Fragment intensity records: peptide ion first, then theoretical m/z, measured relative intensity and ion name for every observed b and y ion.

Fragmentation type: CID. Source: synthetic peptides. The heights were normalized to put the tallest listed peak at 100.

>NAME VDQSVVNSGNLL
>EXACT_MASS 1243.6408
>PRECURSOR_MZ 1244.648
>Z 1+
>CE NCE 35
#mz	intensity	label
359.229	1	y3
416.250	1	y4
430.193	1	b4
503.282	1	y5
529.262	3	b5
617.325	13	y6
628.330	6	b6
716.394	12	y7
742.373	7	b7
815.462	2	y8
829.405	6	b8
886.427	4	b9
902.494	2	y9
1000.469	16	b10
1030.553	3	y10
1113.553	100	b11
1145.580	1	y11
//

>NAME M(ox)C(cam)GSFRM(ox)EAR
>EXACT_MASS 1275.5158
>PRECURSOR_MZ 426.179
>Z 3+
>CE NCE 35
#mz	intensity	label
175.119	7	y1
188.103	1	y3²⁺
246.156	14	y2
261.621	3	y4²⁺
308.073	15	b2
339.671	18	y5²⁺
365.095	7	b3
375.199	6	y3
378.152	23	b6²⁺
451.669	6	b7²⁺
452.127	7	b4
456.721	14	y7²⁺
485.232	100	y8²⁺
516.191	24	b8²⁺
522.234	7	y4
551.709	10	b9²⁺
565.247	45	y9²⁺
599.195	11	b5
678.335	3	y5
902.332	1	b7
1031.374	1	b8
//

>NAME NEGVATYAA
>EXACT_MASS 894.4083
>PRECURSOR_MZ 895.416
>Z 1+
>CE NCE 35
#mz	intensity	label
301.114	3	b3
324.155	1	y3
400.183	4	b4
425.203	3	y4
471.220	13	b5
496.240	10	y5
572.267	25	b6
595.309	3	y6
652.330	15	y7
735.331	70	b7
781.373	4	y8
806.368	100	b8
//

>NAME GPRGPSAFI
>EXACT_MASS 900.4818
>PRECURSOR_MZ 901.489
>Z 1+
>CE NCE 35
#mz	intensity	label
279.170	2	y2
311.183	28	b3
368.204	15	b4
437.239	1	y4
465.257	2	b5
534.292	15	y5
552.289	6	b6
591.314	19	y6
623.326	15	b7
747.415	100	y7
770.394	61	b8
844.468	12	y8
//

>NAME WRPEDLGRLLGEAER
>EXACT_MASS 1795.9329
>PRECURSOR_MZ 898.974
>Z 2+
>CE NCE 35
#mz	intensity	label
343.188	13	b2
375.199	15	y3
394.219	1	y7²⁺
440.240	2	b3
472.270	1	y8²⁺
504.241	3	y4
557.322	6	y10²⁺
561.263	3	y5
562.304	3	b9²⁺
569.283	32	b4
618.846	2	b10²⁺
647.357	3	b11²⁺
674.347	6	y6
679.357	1	y12²⁺
684.310	100	b5
711.878	8	b12²⁺
727.884	7	y13²⁺
747.397	6	b13²⁺
787.431	8	y7
797.394	6	b6
805.934	5	y14²⁺
811.918	82	b14²⁺
854.416	11	b7
943.532	2	y8
1000.553	4	y9
1010.517	5	b8
1113.637	63	y10
1123.601	2	b9
1228.664	25	y11
1236.685	3	b10
1293.706	4	b11
1357.707	1	y12
1422.749	9	b12
1454.760	9	y13
1493.786	6	b13
1610.861	1	y14
1622.828	29	b14
//